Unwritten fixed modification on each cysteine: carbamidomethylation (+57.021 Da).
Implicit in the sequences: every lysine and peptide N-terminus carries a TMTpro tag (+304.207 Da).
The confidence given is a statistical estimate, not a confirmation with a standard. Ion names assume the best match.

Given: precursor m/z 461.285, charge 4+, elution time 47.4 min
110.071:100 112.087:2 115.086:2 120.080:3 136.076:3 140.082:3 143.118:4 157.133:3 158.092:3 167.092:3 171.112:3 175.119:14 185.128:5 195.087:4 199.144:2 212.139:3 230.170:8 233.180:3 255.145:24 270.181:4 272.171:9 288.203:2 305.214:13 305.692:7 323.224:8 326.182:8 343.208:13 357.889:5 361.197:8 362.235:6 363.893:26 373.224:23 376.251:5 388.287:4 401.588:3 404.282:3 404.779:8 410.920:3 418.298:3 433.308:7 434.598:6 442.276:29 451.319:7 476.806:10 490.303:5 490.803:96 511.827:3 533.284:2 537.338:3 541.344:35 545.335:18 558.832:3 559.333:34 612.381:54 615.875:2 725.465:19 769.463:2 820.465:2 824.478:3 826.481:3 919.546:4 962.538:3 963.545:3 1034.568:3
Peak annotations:
mz,ion
175.12,y1
272.17,y2
343.21,y3
442.28,y4
541.34,y5
612.38,y6
725.47,y7
919.55,y9
1034.57,y10
376.25,b1
404.78,b2++
490.80,b4++
559.33,b5++
373.22,b5+++
615.88,b6++
410.92,b6+++
434.60,b7+++
158.09,y1-NH3
255.15,y2-NH3
326.18,y3-NH3
143.12,internal AV-CO
157.13,internal LA-CO
167.09,internal GH-CO
171.11,internal AV
185.13,internal LA
195.09,internal GH
199.14,internal VV
270.18,internal AVV
110.07,H immonium
112.09,R-NH3 immonium
305.21,intact tag
Suggested sequence: AKN(deam)GHLAVVAPR (confidence 98%)
Modified residues: deamidation on N3; Molecular formula: C70[13C]14H142N20[15N]4O21; Share of listed intensity explained: 76%; Taxon: Homo sapiens; Order not shown by the fragments: none

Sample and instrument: The sample was taken from Homo sapiens. Digestion enzyme: trypsin. MS instrument: Orbitrap Exploris 480 | fragmentation: HCD.